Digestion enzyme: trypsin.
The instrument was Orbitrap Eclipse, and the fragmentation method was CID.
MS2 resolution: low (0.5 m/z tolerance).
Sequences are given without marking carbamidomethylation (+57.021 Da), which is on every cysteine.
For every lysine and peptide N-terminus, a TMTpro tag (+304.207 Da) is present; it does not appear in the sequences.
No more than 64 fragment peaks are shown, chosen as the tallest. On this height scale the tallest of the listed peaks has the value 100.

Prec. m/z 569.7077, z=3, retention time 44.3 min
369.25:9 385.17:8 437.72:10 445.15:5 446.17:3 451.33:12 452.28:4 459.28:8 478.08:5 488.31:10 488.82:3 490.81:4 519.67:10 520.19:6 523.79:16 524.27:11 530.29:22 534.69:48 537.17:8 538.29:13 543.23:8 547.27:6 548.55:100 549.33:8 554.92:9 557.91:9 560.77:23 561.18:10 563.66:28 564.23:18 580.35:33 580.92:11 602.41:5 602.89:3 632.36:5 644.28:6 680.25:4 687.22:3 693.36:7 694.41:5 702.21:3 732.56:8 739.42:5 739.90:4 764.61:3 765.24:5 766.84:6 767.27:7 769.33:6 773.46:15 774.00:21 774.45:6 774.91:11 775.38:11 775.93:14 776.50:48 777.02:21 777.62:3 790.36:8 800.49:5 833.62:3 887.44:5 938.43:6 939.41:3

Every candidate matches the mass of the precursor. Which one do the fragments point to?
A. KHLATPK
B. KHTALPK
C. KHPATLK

Candidate B.

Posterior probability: 0.99
Fragment ions: b1²⁺ = 369.25, b2²⁺ = 437.72, y1 = 451.33, y1 iso1 = 452.28, b3²⁺ = 488.31, b4²⁺ = 523.79, y2-H2O = 530.29, y2 = 548.55, b5²⁺ = 580.35, y4 = 732.56, y5 = 833.62